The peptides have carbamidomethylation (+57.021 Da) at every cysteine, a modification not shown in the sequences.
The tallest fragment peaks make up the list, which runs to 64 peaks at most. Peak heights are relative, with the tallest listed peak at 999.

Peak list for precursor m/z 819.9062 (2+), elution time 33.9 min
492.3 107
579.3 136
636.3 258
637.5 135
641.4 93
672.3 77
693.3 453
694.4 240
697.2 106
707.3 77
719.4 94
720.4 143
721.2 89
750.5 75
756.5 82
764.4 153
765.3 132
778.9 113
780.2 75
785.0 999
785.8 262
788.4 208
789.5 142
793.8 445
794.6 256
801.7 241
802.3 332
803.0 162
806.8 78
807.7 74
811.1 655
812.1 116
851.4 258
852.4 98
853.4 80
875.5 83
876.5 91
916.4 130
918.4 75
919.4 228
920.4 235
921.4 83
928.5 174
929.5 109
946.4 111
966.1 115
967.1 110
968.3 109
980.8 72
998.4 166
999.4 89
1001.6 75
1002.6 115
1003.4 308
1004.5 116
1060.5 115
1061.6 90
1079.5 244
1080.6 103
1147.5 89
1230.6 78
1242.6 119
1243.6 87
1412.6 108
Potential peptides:
1. DIDIALFSAGGSTSER | 90%
Mods: none
Elemental formula: C69H111N19O27
Monoisotopic mass: 1637.7897 Da
Mass error: +5.0 ppm
Bond coverage: 7 of 15
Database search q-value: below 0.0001
Organism: Eubacterium limosum
Neutral mass: 1637.798 Da
Peak assignments:
mz,ion
811.1,parent-H2O^2
693.3,y7
1003.4,b10
851.4,y9
636.3,y6
694.4,y7 isotope
788.4,b7
928.5,b9-H2O
998.4,y10
764.4,y8
579.3,y5
637.5,y6 isotope
1004.5,b10 isotope
1060.5,b11
946.4,b9
929.5,b9-H2O isotope
492.3,y4
852.4,y9 isotope
641.4,b6
1061.6,b11 isotope
1147.5,b12
999.4,y10 isotope
875.5,b8
1230.6,b13-H2O

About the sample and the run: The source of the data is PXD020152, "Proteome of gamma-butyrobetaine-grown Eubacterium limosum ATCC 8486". Source species: Eubacterium limosum. Sample conditions: strain: ATCC 8486; genome: CP019962.1; material: cells; treatment: gamma-butyrobetaine as growth substrate; dose: 50 mM; medium: defined anaerobic low salt medium. The digesting enzyme was trypsin. The mass spectrometer used for acquisition was Orbitrap Fusion. Expect fragment mass errors of up to 0.5 m/z.